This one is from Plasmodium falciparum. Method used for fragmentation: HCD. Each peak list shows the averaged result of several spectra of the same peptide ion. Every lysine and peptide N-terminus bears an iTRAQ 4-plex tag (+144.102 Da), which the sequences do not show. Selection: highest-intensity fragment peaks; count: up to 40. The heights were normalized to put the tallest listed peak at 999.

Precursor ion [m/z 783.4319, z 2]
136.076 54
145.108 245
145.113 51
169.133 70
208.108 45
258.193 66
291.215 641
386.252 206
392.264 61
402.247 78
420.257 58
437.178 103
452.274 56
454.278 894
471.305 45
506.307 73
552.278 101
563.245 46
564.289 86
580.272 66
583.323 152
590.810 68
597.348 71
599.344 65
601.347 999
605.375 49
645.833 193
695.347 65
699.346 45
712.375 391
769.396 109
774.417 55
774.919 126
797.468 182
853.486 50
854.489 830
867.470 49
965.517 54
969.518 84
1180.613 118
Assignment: IQPNDGPVFYK [99%]
Backbone bonds with an ion: 8 of 10
Fragment ions: 291.215 is y1, 454.278 is y2, 601.347 is y3, 797.468 is y5, 854.489 is y6, 969.518 is y7, 1180.613 is y9, 590.810 is y9 2+, 258.193 is b1, 386.252 is b2, 597.348 is b4, 712.375 is b5, 769.396 is b6, 965.517 is b8, 645.833 is y10-H2O 2+, 695.347 is b5-NH3, 774.919 is precursor-NH3 2+, 580.272 is PNDGPV internal, 136.076 is Y immonium, 145.108 is cleaved tag